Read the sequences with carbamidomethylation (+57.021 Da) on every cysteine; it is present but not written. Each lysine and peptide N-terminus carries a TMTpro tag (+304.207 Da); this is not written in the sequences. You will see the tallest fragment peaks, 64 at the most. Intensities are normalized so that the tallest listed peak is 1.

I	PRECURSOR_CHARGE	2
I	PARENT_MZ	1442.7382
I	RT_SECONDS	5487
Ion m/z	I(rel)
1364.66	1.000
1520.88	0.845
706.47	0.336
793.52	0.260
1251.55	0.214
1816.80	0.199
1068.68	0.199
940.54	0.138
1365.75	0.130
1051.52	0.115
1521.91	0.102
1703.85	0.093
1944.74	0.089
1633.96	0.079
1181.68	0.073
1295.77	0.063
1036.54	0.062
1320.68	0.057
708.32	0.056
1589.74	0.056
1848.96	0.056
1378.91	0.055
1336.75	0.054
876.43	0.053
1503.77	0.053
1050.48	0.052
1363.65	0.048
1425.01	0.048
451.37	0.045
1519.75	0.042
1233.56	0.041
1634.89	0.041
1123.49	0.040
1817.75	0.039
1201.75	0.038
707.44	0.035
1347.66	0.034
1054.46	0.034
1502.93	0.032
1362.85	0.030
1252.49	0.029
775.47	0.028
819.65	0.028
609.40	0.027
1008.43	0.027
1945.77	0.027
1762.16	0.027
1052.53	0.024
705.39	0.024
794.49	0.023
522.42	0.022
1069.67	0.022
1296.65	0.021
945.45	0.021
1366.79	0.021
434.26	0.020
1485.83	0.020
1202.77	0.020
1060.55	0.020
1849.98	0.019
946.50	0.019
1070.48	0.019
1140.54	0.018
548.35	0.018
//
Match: ENCPACSQLPQNIQFSPSAK
Estimated probability: 0.99
Matched intensity: 89%
Bonds covered: 17 of 19
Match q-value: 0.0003
Protein match: NEDD8-activating enzyme E1 catalytic subunit (Uba3, Q99MI7)
Taxon: Rattus norvegicus
Residues the ladder does not order: P4-A5, P10-Q11
Peaks accounted for: b9 = 1364.66 | y11 = 1520.88 | y4 = 706.47 | y5 = 793.52 | b8 = 1251.55 | b13 = 1816.80 | y7 = 1068.68 | y6 = 940.54 | b9 iso1 = 1365.75 | y7-17 = 1051.52 | y11 iso1 = 1521.91 | b12 = 1703.85 | b14 = 1944.74 | y12 = 1633.96 | y8 = 1181.68 | y9 = 1295.77 | b6 = 1036.54 | b3 = 708.32 | b11 = 1589.74 | y14 = 1848.96 | a9 = 1336.75 | b5 = 876.43 | y11-17 = 1503.77 | y1 = 451.37 | b8-18 = 1233.56 | y12 iso1 = 1634.89 | b7 = 1123.49 | b13 iso1 = 1817.75 | y4 iso1 = 707.44 | b9-17 = 1347.66 | y11-18 = 1502.93 | b8 iso1 = 1252.49 | y5-18 = 775.47 | y3 = 609.40 | a6 = 1008.43 | b14 iso1 = 1945.77 | y7-17 iso1 = 1052.53 | y5 iso1 = 794.49 | y2 = 522.42 | y7 iso1 = 1069.67 | y9 iso1 = 1296.65 | b1 = 434.26 | y14 iso1 = 1849.98 | b2 = 548.35

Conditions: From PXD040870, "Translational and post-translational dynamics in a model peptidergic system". The material is from Rattus norvegicus. Recorded for this sample: strain: Sprague Dawley; material: supraoptic nucleus (neuronal cell bodies); group: treatments mixed within TMT plex: control and 48 h water deprivation; fraction: 12. Peptides were produced with trypsin as the protease. Which instrument and fragmentation? Orbitrap Fusion Lumos and CID. MS2 resolution: low (0.5 m/z tolerance).